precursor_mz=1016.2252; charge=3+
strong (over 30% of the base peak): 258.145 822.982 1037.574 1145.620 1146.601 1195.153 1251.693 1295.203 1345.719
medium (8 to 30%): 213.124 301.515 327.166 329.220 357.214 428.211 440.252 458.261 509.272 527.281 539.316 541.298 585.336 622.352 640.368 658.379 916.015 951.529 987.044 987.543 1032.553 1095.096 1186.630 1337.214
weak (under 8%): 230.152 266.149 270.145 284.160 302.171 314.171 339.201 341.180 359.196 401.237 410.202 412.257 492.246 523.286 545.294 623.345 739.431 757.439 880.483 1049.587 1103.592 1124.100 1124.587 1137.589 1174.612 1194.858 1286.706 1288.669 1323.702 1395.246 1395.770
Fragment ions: y5 = 585.34 | y9 = 1049.59 | y15^2 = 822.98 | y16^2 +D = 880.48 | y17^2 +A = 916.02 | y18^2 +A = 951.53 | y19^2 +A = 987.04 | y20^2 +T = 1037.57 | y21^2 +D = 1095.10 | y23^2 +VT = 1195.15 | y24^2 +L = 1251.69 | y25^2 +S = 1295.20 | y26^2 +T = 1345.72 | y27^2 +V = 1395.25 | b3 +SGL = 258.15 | b4 +V = 357.21 | b5 +T = 458.26 | b6 +S = 545.29 | b7 +L = 658.38 | b8 +V = 757.44 | b12 = 1145.62 | y9-NH3 = 1032.55 | y10-NH3 = 1103.59 | y12-NH3 = 1288.67 | y23-NH3^2 = 1186.63 | y25-NH3^2 = 1286.71 | y26-NH3^2 = 1337.21 | b4-H2O = 339.20 | b5-H2O = 440.25 | b6-H2O = 527.28 | b7-H2O = 640.37 | b8-H2O = 739.43 | a3 = 230.15 | a4 = 329.22 | internal TSL-H2O = 284.16 | internal TSL = 302.17 | internal ALE = 314.17 | internal LVTS = 401.24 | internal LLNA = 412.26 | y19^2 13C = 987.54
Likeliest peptide: SGLVTSLVTDTAAADLLLNAAPNPRPALER
Match confidence: 99%
Monoisotopic mass: 3045.6459 Da | Precursor error: +2.6 ppm | Bonds covered: 15 of 29 | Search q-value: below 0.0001 | Precursor neutral mass: 3045.654 Da | Order not fixed by the main ion series: S1-L3, L16-A21, P22-R25, P26-R30

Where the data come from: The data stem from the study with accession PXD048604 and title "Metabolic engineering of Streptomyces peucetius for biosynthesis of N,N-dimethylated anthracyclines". Derived from Streptomyces peucetius subsp. caesius. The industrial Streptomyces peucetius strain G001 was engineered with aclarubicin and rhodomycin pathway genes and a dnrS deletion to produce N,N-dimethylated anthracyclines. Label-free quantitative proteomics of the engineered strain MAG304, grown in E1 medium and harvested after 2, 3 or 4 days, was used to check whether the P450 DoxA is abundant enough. Proteins were digested with trypsin. Instrument used: Q Exactive HF. Fragmentation used: HCD.